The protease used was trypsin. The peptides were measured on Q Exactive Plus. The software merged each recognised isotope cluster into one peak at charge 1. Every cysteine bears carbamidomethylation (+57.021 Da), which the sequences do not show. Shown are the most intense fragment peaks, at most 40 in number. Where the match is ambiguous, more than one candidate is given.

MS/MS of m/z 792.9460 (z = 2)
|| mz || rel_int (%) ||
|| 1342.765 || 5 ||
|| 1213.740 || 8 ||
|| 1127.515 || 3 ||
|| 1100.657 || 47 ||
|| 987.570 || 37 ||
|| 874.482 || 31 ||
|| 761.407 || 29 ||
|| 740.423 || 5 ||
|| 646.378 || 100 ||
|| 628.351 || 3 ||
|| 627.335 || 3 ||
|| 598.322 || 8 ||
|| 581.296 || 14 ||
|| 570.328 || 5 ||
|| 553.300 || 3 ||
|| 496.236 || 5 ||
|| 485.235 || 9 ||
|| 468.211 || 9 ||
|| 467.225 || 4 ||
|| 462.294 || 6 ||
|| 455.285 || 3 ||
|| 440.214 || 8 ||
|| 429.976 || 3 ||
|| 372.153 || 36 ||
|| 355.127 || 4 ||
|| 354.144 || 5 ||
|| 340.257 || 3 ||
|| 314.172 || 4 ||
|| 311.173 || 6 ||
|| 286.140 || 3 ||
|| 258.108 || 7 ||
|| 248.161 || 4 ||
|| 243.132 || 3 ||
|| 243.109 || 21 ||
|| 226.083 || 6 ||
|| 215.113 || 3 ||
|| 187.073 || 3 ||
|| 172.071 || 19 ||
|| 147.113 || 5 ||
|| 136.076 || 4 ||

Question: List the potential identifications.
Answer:
  NGAEILLLDPSTITK [very strong, 99%]

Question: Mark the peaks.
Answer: 147.113 [y1]; 172.071 [b2]; 215.113 [a3]; 226.083 [b3-NH3]; 243.109 [b3]; 243.132 [internal EI]; 248.161 [y2]; 258.108 [internal GAE]; 286.140 [internal PST]; 314.172 [internal AEI]; 340.257 [internal ILL]; 354.144 [b4-H2O]; 355.127 [b4-NH3]; 372.153 [b4]; 455.285 [internal LLLD]; 462.294 [y4]; 467.225 [b5-H2O]; 468.211 [b5-NH3]; 485.235 [b5]; 570.328 [a6]; 581.296 [b6-NH3]; 598.322 [b6]; 646.378 [y6]; 761.407 [y7]; 874.482 [y8]; 987.570 [y9]; 1100.657 [y10]; 1213.740 [y11]; 1342.765 [y12]

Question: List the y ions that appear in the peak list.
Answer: y1, y2, y4, y6, y7, y8, y9, y10, y11 and y12.

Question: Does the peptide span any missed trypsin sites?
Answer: No.

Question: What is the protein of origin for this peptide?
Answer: prolyl oligopeptidase (SAMN05444388_102614, A0A1M5JMP6), residues 126 to 140.